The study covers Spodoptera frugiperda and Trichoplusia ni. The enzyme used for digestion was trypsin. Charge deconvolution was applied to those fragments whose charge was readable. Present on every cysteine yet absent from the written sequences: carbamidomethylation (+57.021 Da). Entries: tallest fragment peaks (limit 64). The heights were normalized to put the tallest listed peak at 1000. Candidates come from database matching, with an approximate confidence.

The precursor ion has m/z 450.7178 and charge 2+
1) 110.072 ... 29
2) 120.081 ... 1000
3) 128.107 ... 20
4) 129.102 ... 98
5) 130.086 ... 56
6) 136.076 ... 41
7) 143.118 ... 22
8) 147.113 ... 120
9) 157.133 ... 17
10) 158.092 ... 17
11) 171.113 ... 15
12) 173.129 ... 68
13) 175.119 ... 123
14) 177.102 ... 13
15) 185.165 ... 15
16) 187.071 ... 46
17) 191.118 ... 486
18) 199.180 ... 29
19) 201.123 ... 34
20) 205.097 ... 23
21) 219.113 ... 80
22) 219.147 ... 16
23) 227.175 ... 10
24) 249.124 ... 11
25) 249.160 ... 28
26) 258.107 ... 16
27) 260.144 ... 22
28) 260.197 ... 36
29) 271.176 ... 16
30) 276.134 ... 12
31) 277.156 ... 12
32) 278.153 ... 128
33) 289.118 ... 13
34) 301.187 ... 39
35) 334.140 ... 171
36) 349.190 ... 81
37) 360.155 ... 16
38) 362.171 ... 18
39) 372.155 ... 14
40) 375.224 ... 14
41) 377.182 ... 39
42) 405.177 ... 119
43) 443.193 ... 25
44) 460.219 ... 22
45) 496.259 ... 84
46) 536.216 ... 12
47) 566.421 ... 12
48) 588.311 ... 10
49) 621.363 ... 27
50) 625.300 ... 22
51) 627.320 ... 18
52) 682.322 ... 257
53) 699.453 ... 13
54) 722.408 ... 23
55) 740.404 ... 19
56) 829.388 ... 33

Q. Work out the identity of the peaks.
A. 120.081 imm F | 191.118 a2 | 682.322 y6 | 334.140 internal-FGE | 278.153 y2 | 147.113 y1 | 405.177 b4 | 129.102 y1-H2O | 496.259 y4 | 349.190 y3 | 219.113 b2 | 130.086 y1-NH3 | 187.071 internal-GE | 377.182 a4 | 829.388 y7 | 205.097 internal-FG | 625.300 y5 | 260.144 y2-H2O | 177.102 internal-FG-CO | 276.134 b3

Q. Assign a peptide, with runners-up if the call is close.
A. AFGEFAMK [99%]

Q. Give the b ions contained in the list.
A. b2, b3 and b4.

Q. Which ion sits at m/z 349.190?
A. The annotation at m/z 349.190 is y3, which stands for the last 3 residues (AMK), charge 1+.

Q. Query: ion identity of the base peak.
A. m/z: 120.081 | Ion: imm F | Description: the immonium ion of phenylalanine